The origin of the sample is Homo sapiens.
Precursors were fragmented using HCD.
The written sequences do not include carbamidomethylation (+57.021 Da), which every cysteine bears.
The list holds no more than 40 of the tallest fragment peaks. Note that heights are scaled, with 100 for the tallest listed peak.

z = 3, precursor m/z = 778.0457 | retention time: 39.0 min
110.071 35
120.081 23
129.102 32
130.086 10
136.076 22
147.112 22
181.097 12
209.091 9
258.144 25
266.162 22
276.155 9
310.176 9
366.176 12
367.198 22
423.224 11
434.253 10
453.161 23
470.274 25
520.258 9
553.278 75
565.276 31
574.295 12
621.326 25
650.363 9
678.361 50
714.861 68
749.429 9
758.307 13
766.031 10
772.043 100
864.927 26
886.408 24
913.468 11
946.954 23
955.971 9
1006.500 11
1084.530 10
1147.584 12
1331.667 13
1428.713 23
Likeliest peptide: EPEDPAHKPPSPHDLVYFEK (fairly high)
Modified residues: none
Calculated mass: 2331.1172 Da
Mass error: -0.8 ppm
Bonds covered: 7 of 19
From protein: Proto-oncogene Wnt-1 (WNT1, P04628)
Location: 275-294
Order not shown by the fragments: E1-K8, P10-S11, P12-H13, D14-Y17
Labelled peaks:
110.071	immonium H
120.081	immonium F
129.102	y1-H2O
130.086	y1-NH3
136.076	immonium Y
147.112	y1
209.091	b2-H2O
258.144	y2-H2O
266.162	internal HK
276.155	y2
366.176	internal HDL
423.224	y3
434.253	internal PAHK
453.161	b4-H2O
574.295	y9++
714.861	y12++
758.307	b7-H2O
772.043	precursor-H2O+++
864.927	b16-H2O++
886.408	b8-H2O
913.468	y7
946.954	b17-NH3++
1147.584	y9
1331.667	y11
1428.713	y12